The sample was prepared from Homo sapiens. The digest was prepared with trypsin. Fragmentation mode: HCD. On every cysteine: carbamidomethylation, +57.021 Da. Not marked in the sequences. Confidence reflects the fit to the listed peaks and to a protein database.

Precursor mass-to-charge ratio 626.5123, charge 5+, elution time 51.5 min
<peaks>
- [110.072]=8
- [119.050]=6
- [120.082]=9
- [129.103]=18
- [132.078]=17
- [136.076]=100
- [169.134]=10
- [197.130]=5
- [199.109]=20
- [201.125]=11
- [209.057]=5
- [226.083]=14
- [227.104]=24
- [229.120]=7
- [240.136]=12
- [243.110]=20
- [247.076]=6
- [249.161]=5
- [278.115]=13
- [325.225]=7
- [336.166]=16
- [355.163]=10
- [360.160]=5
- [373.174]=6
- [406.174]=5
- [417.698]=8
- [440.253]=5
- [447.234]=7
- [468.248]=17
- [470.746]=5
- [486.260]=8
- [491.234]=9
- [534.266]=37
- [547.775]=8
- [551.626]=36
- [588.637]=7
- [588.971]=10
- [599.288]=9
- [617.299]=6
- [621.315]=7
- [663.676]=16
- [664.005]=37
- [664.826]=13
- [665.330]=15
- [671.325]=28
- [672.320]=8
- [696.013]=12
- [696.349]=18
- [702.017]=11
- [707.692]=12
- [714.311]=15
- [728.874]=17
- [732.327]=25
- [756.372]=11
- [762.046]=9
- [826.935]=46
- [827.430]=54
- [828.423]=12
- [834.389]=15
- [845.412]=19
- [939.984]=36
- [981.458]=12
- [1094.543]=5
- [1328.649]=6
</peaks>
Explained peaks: 447.23 [y4+], 534.27 [y5+], 671.33 [y6+], 336.17 [y6++], 834.39 [y7+], 417.70 [y7++], 981.46 [y8+], 491.23 [y8++], 1094.54 [y9+], 547.78 [y9++], 621.32 [y10++], 1328.65 [y11+], 664.83 [y11++], 728.87 [y12++], 826.94 [y14++], 551.63 [y14+++], 939.98 [y16++], 707.69 [y18+++], 762.05 [y19+++], 373.17 [b3+], 486.26 [b4+], 617.30 [b5+], 732.33 [b6+], 845.41 [b7+], 240.14 [b2-H2O+], 355.16 [b3-H2O+], 468.25 [b4-H2O+], 599.29 [b5-H2O+], 714.31 [b6-H2O+], 169.13 [int PV-CO], 197.13 [int PV], 199.11 [int PE-CO], 201.13 [int DI-CO], 227.10 [int PE], 229.12 [int DI], 243.11 [int NQ], 247.08 [int MD], 278.12 [int YN], 325.23 [int PVK], 360.16 [int DIM], 406.17 [int YNQ], 110.07 [immonium H], 120.08 [immonium F], 136.08 [immonium Y], 665.33 [y11++ isotope], 827.43 [y14++ isotope]
Best match: EKDIMDLYNQPEPVKSFLFYHSQSGR
Match confidence: confident, 99%
Mods: none
Elemental formula: C141H210N36O43S
Error: +5.7 ppm
Share of listed intensity explained: 78%
Backbone bonds with an ion: 17 of 25
Taxon: Homo sapiens
Neutral mass: 3127.525 Da
Stretches of unproven order: E1-D3, N9-Q10, P11-E12, P13-V14, Q23-R26